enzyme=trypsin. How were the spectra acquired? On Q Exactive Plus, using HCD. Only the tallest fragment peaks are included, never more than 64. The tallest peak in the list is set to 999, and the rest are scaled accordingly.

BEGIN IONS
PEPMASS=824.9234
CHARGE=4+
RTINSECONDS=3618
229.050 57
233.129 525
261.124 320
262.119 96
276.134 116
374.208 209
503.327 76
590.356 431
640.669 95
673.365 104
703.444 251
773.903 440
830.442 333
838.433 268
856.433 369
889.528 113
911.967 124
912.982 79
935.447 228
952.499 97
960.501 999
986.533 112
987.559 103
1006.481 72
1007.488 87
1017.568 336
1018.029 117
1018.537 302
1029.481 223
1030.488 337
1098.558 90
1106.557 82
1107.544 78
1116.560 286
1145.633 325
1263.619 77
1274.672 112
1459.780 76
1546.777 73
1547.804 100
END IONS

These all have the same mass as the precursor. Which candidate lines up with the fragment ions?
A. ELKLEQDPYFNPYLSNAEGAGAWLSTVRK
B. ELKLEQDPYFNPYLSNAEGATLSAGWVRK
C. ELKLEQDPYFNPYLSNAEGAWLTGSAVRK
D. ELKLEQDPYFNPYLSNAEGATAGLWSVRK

Pick A, ELKLEQDPYFNPYLSNAEGAGAWLSTVRK. A count of matched b and y ions gives 18 for A, 14 for B, 14 for C and 14 for D.

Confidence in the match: confident
Ion assignments: 503.327 = y4+ | 590.356 = y5+ +S | 703.444 = y6+ +L | 889.528 = y7+ +W | 1017.568 = y9+ +GA | 1145.633 = y11+ +GA | 1274.672 = y12+ +E | 673.365 = y13++ +A | 1459.780 = y14+ +N | 1546.777 = y15+ +S | 773.903 = y15++ | 830.442 = y16++ +L | 911.967 = y17++ +Y | 960.501 = y18++ +P | 640.669 = y18+++ | 856.433 = b7+ | 1116.560 = b9+ +PY | 1263.619 = b10+ +F | 838.433 = b7-H2O+ | 1098.558 = b9-H2O+ | 233.129 = int(PY-CO) | 261.124 = int(PY) | 262.119 = int(FN) | 374.208 = int(PYL)